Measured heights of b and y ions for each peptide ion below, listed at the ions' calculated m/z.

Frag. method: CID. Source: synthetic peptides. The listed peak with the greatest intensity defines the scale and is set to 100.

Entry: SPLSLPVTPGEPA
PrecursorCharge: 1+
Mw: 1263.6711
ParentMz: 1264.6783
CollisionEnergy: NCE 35
mzs: [385.208, 470.225, 498.292, 571.272, 595.345, 694.413, 767.393, 795.461, 880.477, 892.514, 949.535, 967.509, 1078.578, 1080.594, 1175.631, 1177.646]
intensities: [4.0, 14.0, 7.0, 12.0, 2.0, 11.0, 70.0, 32.0, 10.0, 2.0, 4.0, 2.0, 100.0, 3.0, 3.0, 1.0]
ion: ["b4", "y5", "b5", "y6", "b6", "b7", "y8", "b8", "y9", "b9", "b10", "y10", "b11", "y11", "b12", "y12"]

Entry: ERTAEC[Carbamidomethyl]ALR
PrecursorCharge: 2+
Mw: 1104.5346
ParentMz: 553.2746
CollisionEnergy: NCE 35
mzs: [175.119, 286.151, 288.203, 324.660, 359.240, 360.179, 387.199, 409.677, 410.703, 458.236, 466.219, 488.753, 519.271, 587.278, 648.313, 719.350, 747.309, 818.346, 820.398, 931.430, 976.499]
intensities: [10.1, 6.3, 3.8, 1.3, 5.1, 1.3, 2.5, 2.5, 2.5, 5.1, 2.5, 100.0, 31.6, 15.2, 12.7, 13.9, 6.3, 15.2, 31.6, 22.8, 2.5]
ion: ["y1", "b2", "y2", "y5 2+", "y3", "y6 2+", "b3", "b7 2+", "y7 2+", "b4", "b8 2+", "y8 2+", "y4", "b5", "y5", "y6", "b6", "b7", "y7", "b8", "y8"]

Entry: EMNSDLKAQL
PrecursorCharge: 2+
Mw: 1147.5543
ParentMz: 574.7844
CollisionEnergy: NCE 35
mzs: [260.160, 261.090, 286.692, 331.198, 344.205, 375.133, 387.721, 409.689, 444.743, 445.208, 459.293, 462.165, 509.237, 510.263, 687.404, 690.276, 774.436, 818.371, 888.479, 889.408, 1017.467, 1019.519]
intensities: [12.0, 23.0, 2.0, 21.0, 3.0, 7.0, 9.0, 2.0, 77.0, 14.0, 88.0, 12.0, 100.0, 16.0, 44.0, 25.0, 33.0, 16.0, 79.0, 51.0, 16.0, 1.0]
ion: ["y2", "b2", "y5 2+", "y3", "y6 2+", "b3", "y7 2+", "b7 2+", "y8 2+", "b8 2+", "y4", "b4", "b9 2+", "y9 2+", "y6", "b6", "y7", "b7", "y8", "b8", "b9", "y9"]

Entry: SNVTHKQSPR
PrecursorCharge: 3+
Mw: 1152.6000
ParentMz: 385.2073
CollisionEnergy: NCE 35
mzs: [175.119, 202.082, 244.135, 272.172, 301.151, 308.182, 334.180, 359.204, 376.712, 398.209, 402.198, 427.236, 441.725, 476.770, 487.262, 490.251, 533.791, 539.257, 615.357, 667.352]
intensities: [3.0, 34.0, 2.0, 6.0, 6.0, 48.0, 3.0, 17.0, 25.0, 3.0, 1.0, 67.0, 4.0, 100.0, 15.0, 1.0, 26.0, 50.0, 4.0, 2.0]
ion: ["y1", "b2", "y4 2+", "y2", "b3", "y5 2+", "b6 2+", "y3", "y6 2+", "b7 2+", "b4", "y7 2+", "b8 2+", "y8 2+", "y4", "b9 2+", "y9 2+", "b5", "y5", "b6"]

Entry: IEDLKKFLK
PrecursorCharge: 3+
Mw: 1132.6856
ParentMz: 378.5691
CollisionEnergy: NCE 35
mzs: [147.113, 204.136, 243.134, 260.197, 268.184, 300.174, 332.231, 358.161, 364.221, 388.773, 407.265, 437.755, 446.287, 471.245, 494.297, 510.808, 535.360, 663.455, 874.503]
intensities: [7.0, 4.0, 18.0, 5.0, 4.0, 2.0, 2.0, 51.0, 10.0, 81.0, 7.0, 24.0, 70.0, 3.0, 61.0, 100.0, 8.0, 2.0, 1.0]
ion: ["y1", "y3 2+", "b2", "y2", "y4 2+", "b5 2+", "y5 2+", "b3", "b6 2+", "y6 2+", "y3", "b7 2+", "y7 2+", "b4", "b8 2+", "y8 2+", "y4", "y5", "b7"]

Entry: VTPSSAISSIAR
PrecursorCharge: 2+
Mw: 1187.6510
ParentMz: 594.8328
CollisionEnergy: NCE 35
mzs: [201.123, 446.272, 494.775, 533.304, 543.277, 545.299, 646.388, 656.361, 717.425, 743.393, 804.457, 988.542]
intensities: [1.0, 2.0, 100.0, 3.0, 2.0, 2.0, 3.0, 2.0, 2.0, 1.0, 1.0, 10.0]
ion: ["b2", "y4", "y10 2+", "y5", "b6", "y11 2+", "y6", "b7", "y7", "b8", "y8", "y10"]

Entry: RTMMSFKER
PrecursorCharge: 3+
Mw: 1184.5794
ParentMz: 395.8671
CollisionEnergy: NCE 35
mzs: [129.582, 175.119, 195.102, 216.632, 258.156, 260.622, 290.166, 304.162, 333.682, 377.672, 389.197, 432.257, 464.723, 506.241, 515.246, 520.237, 579.325, 607.269, 666.357, 754.337, 797.397]
intensities: [9.0, 15.0, 1.0, 7.0, 3.0, 1.0, 20.0, 36.0, 18.0, 3.0, 100.0, 52.0, 3.0, 14.0, 10.0, 26.0, 25.0, 28.0, 21.0, 14.0, 3.0]
ion: ["b2 2+", "y1", "b3 2+", "y3 2+", "b2", "b4 2+", "y4 2+", "y2", "y5 2+", "b6 2+", "b3", "y3", "y7 2+", "b8 2+", "y8 2+", "b4", "y4", "b5", "y5", "b6", "y6"]

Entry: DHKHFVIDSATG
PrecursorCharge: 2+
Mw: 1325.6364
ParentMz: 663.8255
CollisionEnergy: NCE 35
mzs: [248.124, 253.093, 335.156, 381.188, 439.238, 450.183, 473.735, 496.751, 518.247, 537.783, 540.267, 563.267, 575.786, 606.312, 626.309, 764.384, 809.404, 877.468, 946.463, 992.495, 1074.558, 1079.527, 1150.564]
intensities: [2.0, 10.0, 3.0, 5.0, 3.0, 8.0, 5.0, 19.0, 10.0, 3.0, 14.0, 16.0, 76.0, 79.0, 100.0, 29.0, 4.0, 41.0, 15.0, 33.0, 8.0, 4.0, 8.0]
ion: ["y3", "b2", "y4", "b3", "b7 2+", "y5", "y9 2+", "b8 2+", "b4", "y10 2+", "b9 2+", "y6", "b10 2+", "y11 2+", "b11 2+", "b6", "y8", "b7", "y9", "b8", "y10", "b9", "b10"]

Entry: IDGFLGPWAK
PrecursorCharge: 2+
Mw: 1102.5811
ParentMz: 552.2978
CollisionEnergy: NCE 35
mzs: [218.150, 229.118, 286.140, 404.229, 433.208, 438.242, 495.756, 501.282, 546.292, 558.303, 603.314, 671.388, 700.366, 818.456, 875.477, 886.446, 957.483, 990.504]
intensities: [6.1, 16.7, 9.1, 4.5, 51.5, 9.1, 21.2, 34.8, 13.6, 72.7, 4.5, 100.0, 1.5, 9.1, 59.1, 4.5, 10.6, 16.7]
ion: ["y2", "b2", "b3", "y3", "b4", "y8 2+", "y9 2+", "y4", "b5", "y5", "b6", "y6", "b7", "y7", "y8", "b8", "b9", "y9"]